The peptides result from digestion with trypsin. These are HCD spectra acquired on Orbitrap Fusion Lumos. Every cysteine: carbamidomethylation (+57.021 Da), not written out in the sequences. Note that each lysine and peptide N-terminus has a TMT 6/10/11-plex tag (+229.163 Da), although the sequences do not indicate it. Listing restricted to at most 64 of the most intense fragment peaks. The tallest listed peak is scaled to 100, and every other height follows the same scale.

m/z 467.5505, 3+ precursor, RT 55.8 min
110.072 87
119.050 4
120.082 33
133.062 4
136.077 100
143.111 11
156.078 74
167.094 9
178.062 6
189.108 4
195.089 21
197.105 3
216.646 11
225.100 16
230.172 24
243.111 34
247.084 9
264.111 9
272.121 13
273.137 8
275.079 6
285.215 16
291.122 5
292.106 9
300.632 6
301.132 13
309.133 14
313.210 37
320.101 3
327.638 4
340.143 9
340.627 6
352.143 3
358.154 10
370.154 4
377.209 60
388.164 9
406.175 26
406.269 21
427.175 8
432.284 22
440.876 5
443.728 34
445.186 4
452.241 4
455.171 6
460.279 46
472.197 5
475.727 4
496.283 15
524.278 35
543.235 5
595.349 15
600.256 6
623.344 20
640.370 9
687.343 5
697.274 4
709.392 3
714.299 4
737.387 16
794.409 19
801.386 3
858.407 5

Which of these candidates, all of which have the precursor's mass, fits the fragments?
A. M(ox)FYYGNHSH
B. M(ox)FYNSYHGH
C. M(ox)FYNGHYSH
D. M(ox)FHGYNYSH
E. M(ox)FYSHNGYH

Best fit: C
Matched b and y ions: 6 for A, 8 for B, 13 for C, 5 for D and 5 for E.

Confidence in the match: confident, 99%
Fragment matches:
110.072 → immonium H
120.082 → immonium F
136.077 → immonium Y
156.078 → y1
167.094 → int. GH-CO
195.089 → int. GH
225.100 → y2-H2O
230.172 → whole tag
243.111 → y2
272.121 → y4^2
273.137 → int. HY-CO
300.632 → y5^2
301.132 → int. HY
309.133 → int. NGH
358.154 → int. GHY
377.209 → b1
388.164 → y3-H2O
406.175 → y3
445.186 → int. GHYS
460.279 → b2-CH4SO
472.197 → int. YNGH
496.283 → a2
524.278 → b2
543.235 → y4
600.256 → y5
623.344 → b3-CH4SO
687.343 → b3
697.274 → y6-NH3
714.299 → y6
737.387 → b4-CH4SO
794.409 → b5-CH4SO
801.386 → b4
858.407 → b5